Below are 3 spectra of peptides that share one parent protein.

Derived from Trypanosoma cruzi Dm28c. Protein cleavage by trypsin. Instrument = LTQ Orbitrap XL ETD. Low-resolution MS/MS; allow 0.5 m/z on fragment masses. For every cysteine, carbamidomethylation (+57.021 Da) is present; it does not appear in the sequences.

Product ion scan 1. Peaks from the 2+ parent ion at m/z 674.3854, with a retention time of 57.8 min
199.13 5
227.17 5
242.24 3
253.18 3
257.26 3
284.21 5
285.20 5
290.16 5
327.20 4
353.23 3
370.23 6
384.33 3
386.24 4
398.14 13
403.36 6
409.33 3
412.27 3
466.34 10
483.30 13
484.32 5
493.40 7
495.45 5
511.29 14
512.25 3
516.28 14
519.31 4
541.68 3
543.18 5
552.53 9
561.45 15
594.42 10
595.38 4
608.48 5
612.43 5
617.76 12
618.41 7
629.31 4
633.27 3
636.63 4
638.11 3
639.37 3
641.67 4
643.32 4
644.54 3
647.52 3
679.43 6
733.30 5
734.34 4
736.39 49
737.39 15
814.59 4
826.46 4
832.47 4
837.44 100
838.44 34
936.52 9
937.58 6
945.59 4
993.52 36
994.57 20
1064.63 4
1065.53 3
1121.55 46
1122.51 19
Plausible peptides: {"ILGAGVTGYLIDR": "99%"}
Fragment ions:
a(2) 199.13
b(2) 227.17
b(3) 284.21
y(2) 290.16
a(4) 327.20
a(5) 384.33
y(3)-NH3 386.24
y(3) 403.36
b(5) 412.27
a(6) 483.30
b(6)-H2O 493.40
b(6) 511.29
b(6) M+1 512.25
y(4) 516.28
y(11)-H2O²⁺ 552.53
y(11)²⁺ 561.45
b(7)-H2O 594.42
b(7)-H2O M+1 595.38
b(7) 612.43
y(12)²⁺ 617.76
y(5) 679.43
y(6) 736.39
y(6) M+1 737.39
b(9) 832.47
y(7) 837.44
y(7) M+1 838.44
y(8) 936.52
y(8) M+1 937.58
b(10) 945.59
y(9) 993.52
y(9) M+1 994.57
y(10) 1064.63
y(10) M+1 1065.53
y(11) 1121.55
y(11) M+1 1122.51

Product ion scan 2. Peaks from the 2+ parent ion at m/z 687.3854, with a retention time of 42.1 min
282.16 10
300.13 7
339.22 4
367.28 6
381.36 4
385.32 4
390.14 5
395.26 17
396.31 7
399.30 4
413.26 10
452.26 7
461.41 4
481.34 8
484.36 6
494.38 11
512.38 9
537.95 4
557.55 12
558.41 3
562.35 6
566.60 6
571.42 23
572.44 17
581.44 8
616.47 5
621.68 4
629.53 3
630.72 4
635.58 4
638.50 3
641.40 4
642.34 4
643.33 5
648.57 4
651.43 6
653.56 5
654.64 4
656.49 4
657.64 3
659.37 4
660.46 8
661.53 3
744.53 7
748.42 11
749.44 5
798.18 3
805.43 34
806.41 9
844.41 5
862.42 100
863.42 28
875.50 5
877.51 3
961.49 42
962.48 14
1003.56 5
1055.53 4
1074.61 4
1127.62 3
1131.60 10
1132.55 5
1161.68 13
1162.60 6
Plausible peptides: {"LVSIVGGGETAAATK": "99%"}
Fragment ions:
b(3)-H2O 282.16
b(3) 300.13
a(4) 385.32
y(4) 390.14
b(4)-H2O 395.26
b(4) 413.26
y(5) 461.41
y(11)²⁺ 481.34
a(5) 484.36
b(5)-H2O 494.38
b(5) 512.38
y(12)²⁺ 537.95
y(6) 562.35
y(13)²⁺ 581.44
y(8) 748.42
y(8) M+1 749.44
y(9) 805.43
y(9) M+1 806.41
y(10)-H2O 844.41
y(10) 862.42
y(10) M+1 863.42
y(11) 961.49
y(11) M+1 962.48
b(12) 1055.53
y(12) 1074.61
y(13) 1161.68
y(13) M+1 1162.60

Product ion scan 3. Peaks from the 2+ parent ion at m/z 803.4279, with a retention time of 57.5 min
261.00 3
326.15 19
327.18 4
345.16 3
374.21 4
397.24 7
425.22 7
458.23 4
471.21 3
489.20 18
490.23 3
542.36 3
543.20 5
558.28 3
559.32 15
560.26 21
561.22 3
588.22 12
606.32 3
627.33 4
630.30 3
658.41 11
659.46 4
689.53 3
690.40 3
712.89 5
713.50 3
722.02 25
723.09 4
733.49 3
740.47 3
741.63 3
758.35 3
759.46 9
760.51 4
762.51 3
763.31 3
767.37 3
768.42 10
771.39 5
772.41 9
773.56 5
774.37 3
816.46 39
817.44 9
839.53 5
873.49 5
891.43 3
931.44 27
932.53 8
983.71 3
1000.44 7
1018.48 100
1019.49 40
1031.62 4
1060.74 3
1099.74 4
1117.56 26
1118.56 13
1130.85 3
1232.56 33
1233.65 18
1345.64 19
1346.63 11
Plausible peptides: {"YPLDVSDGTVTLVAR": "99%"}
Fragment ions:
b(2) 261.00
y(3) 345.16
b(3) 374.21
y(4) 458.23
b(4)-H2O 471.21
b(4) 489.20
b(4) M+1 490.23
y(5)-NH3 542.36
y(5) 559.32
a(5) 560.26
b(5) 588.22
y(6) 658.41
y(6) M+1 659.46
y(14)²⁺ 722.02
y(7) 759.46
y(7) M+1 760.51
b(7)-H2O 772.41
b(7)-H2O M+1 773.56
y(8) 816.46
y(8) M+1 817.44
y(9) 931.44
y(9) M+1 932.53
y(10)-H2O 1000.44
y(10) 1018.48
y(10) M+1 1019.49
y(11) 1117.56
y(11) M+1 1118.56
y(12) 1232.56
y(12) M+1 1233.65
y(13) 1345.64
y(13) M+1 1346.63

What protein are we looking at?
Phosphoglycerate kinase (TCDM_02085, V5BX24).

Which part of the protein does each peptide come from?
YPLDVSDGTVTLVAR (57-71), ILGAGVTGYLIDR (283-295), LVSIVGGGETAAATK (474-488).

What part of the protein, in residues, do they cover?
Of the 527 residues in the protein, the peptides cover 43, or 8%.